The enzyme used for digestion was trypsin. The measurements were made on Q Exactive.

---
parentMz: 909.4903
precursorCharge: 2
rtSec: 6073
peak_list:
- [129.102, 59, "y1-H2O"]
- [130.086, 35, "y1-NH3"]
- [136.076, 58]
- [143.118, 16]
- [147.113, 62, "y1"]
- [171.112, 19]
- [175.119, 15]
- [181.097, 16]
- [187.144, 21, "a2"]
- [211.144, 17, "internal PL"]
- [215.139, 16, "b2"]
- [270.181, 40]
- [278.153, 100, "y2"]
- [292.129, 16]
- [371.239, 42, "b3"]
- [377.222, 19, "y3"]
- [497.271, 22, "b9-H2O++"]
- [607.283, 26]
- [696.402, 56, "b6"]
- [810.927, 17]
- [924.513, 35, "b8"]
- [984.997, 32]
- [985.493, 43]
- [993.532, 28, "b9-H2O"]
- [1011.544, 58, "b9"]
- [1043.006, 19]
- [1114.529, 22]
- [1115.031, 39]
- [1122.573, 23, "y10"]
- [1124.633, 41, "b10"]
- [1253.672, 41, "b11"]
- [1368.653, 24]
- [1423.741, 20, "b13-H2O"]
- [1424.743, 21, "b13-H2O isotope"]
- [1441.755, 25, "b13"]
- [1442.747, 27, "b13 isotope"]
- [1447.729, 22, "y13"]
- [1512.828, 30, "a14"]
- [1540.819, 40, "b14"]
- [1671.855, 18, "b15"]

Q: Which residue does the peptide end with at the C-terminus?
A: Lysine (K).

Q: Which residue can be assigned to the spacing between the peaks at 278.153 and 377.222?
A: That is a gap of 99.069, so it matches valine (V) (residue mass 99.068).

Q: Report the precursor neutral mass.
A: Subtract 1.00728 from the m/z and multiply the result by 2: 1816.966 Da.

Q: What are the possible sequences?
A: TIRPLDVESIETSVMK
Probability correct: 99%

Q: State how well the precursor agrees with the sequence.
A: Error +3.1 ppm vs. calculated m/z 909.4875.

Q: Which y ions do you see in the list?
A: y1, y2, y3, y10 and y13.

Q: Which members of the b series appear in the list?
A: b2, b3, b6, b8, b9, b10, b11, b13, b14 and b15.